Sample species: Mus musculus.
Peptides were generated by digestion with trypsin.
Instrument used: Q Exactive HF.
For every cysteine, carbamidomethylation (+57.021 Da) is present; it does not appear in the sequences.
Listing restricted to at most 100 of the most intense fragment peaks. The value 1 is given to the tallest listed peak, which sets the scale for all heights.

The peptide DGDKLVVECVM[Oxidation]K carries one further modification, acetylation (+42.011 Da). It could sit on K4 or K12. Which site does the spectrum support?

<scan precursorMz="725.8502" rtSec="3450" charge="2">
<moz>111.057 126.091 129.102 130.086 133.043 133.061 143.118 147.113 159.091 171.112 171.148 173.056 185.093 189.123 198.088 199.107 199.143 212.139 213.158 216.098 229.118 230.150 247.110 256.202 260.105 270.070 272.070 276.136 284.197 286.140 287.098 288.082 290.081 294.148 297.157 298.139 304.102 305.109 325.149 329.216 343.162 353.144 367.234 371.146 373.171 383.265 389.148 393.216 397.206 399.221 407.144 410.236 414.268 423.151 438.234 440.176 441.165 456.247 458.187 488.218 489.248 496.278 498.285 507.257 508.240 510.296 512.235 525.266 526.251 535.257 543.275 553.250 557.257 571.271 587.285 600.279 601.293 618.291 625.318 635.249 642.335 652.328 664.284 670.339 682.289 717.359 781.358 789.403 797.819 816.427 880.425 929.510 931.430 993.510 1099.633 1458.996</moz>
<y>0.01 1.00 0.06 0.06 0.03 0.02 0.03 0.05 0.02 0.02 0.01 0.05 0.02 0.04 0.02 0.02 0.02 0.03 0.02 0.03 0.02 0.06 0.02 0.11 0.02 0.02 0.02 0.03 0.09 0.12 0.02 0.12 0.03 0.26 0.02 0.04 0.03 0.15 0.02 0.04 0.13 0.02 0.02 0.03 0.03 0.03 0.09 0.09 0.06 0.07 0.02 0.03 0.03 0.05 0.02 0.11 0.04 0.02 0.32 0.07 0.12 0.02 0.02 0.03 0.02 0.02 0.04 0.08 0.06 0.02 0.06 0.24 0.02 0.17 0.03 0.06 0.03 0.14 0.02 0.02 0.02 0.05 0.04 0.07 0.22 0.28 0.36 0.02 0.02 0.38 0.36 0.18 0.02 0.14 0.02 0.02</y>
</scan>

It is on K4, making the peptide DGDK[Acetyl]LVVECVM[Oxidation]K. K4 fits b4 at 458.187, y6 at 781.358 and y7 at 880.425; the alternative, K12, fails to.

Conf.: 99%
Peak identities:
m/z 126.091: imm K(ac)-NH3
m/z 129.102: y1-H2O
m/z 130.086: y1-NH3
m/z 133.043: imm C(cam)
m/z 143.118: imm K(ac)
m/z 147.113: y1
m/z 173.056: b2
m/z 230.150: y2-CH4SO
m/z 270.070: b3-H2O
m/z 276.136: y2-H2O
m/z 288.082: b3
m/z 294.148: y2
m/z 329.216: y3-CH4SO
m/z 343.162: GDK[Acetyl] internal
m/z 383.265: K[Acetyl]LV internal
m/z 389.148: VEC internal
m/z 393.216: y3
m/z 399.221: DK[Acetyl]L internal
m/z 407.144: CVM[Oxidation] internal
m/z 440.176: b4-H2O
m/z 441.165: b4-NH3
m/z 456.247: GDK[Acetyl]L internal
m/z 458.187: b4
m/z 488.218: VVEC internal
m/z 489.248: y4-CH4SO
m/z 543.275: a5
m/z 553.250: y4
m/z 571.271: b5
m/z 618.291: y5-CH4SO
m/z 652.328: b6-H2O
m/z 664.284: y5-H2O
m/z 670.339: b6
m/z 682.289: y5
m/z 717.359: y6-CH4SO
m/z 781.358: y6
m/z 816.427: y7-CH4SO
m/z 880.425: y7
m/z 929.510: y8-CH4SO
m/z 993.510: y8